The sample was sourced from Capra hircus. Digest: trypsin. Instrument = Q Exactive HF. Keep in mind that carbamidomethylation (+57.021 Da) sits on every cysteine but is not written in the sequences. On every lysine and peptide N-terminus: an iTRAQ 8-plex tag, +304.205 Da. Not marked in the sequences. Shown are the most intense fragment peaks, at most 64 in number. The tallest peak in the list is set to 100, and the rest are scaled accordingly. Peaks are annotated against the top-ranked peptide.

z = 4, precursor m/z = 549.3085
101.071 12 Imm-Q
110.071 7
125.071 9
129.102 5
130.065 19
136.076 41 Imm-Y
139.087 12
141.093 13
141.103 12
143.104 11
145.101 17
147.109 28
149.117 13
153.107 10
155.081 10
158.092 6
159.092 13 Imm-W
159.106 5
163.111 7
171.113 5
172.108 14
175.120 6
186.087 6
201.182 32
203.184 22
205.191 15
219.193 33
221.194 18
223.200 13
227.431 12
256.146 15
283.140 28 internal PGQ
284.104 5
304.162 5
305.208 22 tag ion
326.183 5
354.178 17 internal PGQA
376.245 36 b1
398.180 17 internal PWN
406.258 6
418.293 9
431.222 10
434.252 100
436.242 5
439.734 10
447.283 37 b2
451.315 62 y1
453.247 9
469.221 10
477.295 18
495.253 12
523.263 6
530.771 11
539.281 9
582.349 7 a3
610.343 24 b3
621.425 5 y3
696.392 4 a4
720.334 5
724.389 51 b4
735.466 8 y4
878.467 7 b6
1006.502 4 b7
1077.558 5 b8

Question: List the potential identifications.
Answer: AAYNPGQAVPWNAVK (prob. 0.99)

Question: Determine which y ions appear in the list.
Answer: y1, y3 and y4.

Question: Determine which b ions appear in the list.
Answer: b1, b2, b3, b4, b6, b7 and b8.

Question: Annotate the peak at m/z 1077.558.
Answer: Ion b8 is the peak at m/z 1077.558: the first 8 residues (AAYNPGQA), charge 1+.

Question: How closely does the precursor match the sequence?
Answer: m/z calculated: 549.3112. Resulting error: -4.9 ppm.